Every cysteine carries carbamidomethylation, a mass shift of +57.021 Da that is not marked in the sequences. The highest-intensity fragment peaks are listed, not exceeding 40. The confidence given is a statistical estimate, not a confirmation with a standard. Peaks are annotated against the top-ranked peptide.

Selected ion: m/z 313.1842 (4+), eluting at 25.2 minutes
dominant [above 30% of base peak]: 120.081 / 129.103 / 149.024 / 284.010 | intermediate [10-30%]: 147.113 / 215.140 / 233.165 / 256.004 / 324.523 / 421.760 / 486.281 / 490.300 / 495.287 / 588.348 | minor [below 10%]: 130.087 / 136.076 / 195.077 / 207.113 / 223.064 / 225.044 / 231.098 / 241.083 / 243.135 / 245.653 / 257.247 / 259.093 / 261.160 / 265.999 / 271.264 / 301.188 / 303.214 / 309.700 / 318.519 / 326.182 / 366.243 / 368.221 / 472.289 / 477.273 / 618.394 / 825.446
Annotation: y1 = 147.113 | y5 = 490.300 | y5²⁺ = 245.653 | y6 = 618.394 | y6²⁺ = 309.700 | y7²⁺ = 366.243 | y9²⁺ = 495.287 | y10³⁺ = 368.221 | b2 = 261.160 | y1-H2O = 129.103 | y1-NH3 = 130.087 | y5-H2O = 472.289 | y6-NH3²⁺ = 301.188 | y8-H2O²⁺ = 421.760 | y9-H2O²⁺ = 486.281 | a2 = 233.165 | internal IE-CO = 215.140 | internal EE-CO = 231.098 | internal EE-H2O = 241.083 | internal IE = 243.135 | internal EE = 259.093 | F immonium = 120.081
Sequence: FIEELKGGTKK
ID confidence: 99%
Mods: none | Chemical formula: C57H96N14O17 | Theoretical neutral mass: 1248.7078 Da | Explained intensity: 64% | Taxon: Homo sapiens | Neutral mass: 1248.708 Da

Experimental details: Derived from Homo sapiens. The protease here was trypsin. Fragmentation was done with HCD.